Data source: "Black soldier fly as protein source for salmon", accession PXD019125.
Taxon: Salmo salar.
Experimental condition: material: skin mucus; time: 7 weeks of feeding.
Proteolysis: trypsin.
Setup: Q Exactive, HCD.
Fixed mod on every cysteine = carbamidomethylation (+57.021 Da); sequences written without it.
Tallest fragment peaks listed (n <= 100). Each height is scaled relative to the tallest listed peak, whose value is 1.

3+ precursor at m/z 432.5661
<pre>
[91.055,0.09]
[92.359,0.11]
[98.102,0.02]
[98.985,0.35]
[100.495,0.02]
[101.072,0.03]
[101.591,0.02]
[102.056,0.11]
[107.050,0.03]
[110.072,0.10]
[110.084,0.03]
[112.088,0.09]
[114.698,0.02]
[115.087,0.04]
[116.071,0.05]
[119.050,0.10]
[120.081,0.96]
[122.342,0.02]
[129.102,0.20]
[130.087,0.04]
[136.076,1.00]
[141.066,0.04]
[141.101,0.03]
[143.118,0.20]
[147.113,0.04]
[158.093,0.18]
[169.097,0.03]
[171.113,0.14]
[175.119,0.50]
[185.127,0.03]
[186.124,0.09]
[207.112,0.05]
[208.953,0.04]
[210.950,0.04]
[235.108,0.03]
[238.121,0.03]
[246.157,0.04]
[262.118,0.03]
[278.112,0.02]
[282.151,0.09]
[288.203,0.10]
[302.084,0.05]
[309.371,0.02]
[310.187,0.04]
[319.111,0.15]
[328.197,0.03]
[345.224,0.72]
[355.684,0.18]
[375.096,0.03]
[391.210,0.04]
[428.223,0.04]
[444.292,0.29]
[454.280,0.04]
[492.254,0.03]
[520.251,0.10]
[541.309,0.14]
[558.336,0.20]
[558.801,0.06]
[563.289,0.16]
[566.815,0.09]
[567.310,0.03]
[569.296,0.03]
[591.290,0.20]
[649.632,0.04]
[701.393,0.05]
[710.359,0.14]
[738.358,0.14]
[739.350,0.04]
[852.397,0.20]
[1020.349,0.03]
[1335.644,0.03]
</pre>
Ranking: {"YAREAFNVGIR": "high, 99%"}
Mods: none
Elemental formula: C58H90N18O16
Monoisotopic mass: 1294.6782 Da
Precursor error: -1.3 ppm
Cleavages seen: 10 of 10
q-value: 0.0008
Protein's organism: Salmo salar
Neutral mass: 1294.676 Da
Order not fixed by the main ion series: none
Peak annotations: 102.056 (imm. E); 112.088 (imm. R-17); 120.081 (imm. F); 136.076 (imm. Y); 143.118 (int GI-28); 158.093 (y1-17); 171.113 (int GI); 175.119 (y1); 207.112 (a2); 235.108 (b2); 262.118 (int FN); 288.203 (y2); 328.197 (y3-17); 345.224 (y3); 391.210 (b3); 428.223 (int AREA); 444.292 (y4); 492.254 (a4); 520.251 (b4); 541.309 (y5-17); 558.336 (y5); 566.815 (y10^2+); 591.290 (b5); 710.359 (a6); 738.358 (b6); 852.397 (b7)